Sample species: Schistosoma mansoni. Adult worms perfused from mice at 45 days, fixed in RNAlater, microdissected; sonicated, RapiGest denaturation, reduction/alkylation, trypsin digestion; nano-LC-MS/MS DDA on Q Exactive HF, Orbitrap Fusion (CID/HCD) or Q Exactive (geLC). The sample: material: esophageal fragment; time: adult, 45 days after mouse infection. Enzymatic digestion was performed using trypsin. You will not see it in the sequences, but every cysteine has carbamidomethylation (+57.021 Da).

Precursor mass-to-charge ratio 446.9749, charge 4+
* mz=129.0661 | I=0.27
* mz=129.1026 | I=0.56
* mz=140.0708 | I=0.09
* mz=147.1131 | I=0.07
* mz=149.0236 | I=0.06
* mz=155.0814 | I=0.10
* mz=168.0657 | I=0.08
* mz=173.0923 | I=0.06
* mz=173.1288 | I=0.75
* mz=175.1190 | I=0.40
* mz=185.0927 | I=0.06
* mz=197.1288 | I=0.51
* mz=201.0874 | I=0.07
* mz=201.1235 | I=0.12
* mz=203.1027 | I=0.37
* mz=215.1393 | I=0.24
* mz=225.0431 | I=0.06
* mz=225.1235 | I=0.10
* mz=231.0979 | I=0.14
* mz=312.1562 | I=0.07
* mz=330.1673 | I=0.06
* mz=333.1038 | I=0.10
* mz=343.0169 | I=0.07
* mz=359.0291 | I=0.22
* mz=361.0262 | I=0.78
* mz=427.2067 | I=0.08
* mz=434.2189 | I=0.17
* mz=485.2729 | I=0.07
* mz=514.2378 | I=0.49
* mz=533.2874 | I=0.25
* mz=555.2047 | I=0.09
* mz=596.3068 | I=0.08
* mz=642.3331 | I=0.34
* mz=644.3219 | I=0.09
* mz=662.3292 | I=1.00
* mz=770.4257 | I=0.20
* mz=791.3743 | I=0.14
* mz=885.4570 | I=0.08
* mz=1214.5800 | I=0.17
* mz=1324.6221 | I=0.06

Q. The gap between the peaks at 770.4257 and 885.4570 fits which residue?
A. Measured gap 115.0313 versus residue mass 115.0269: a match to aspartate (D).

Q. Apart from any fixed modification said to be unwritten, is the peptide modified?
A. No, none.

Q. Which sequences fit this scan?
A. EISLQAEEDKKSHDR
Chance of being right: 0.99

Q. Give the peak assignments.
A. y1 = 175.12; a2 = 215.14; b2-H2O = 225.12; b3-H2O = 312.16; b3 = 330.17; y3 = 427.21; y4 = 514.24; y6 = 770.43; y7 = 885.46; y10 = 1214.58; y11-H2O = 1324.62

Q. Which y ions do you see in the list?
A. y1, y3, y4, y6, y7 and y10.

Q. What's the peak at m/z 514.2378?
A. The ion y4 gives the peak at m/z 514.2378; it corresponds to the last 4 residues (SHDR), charge 1+.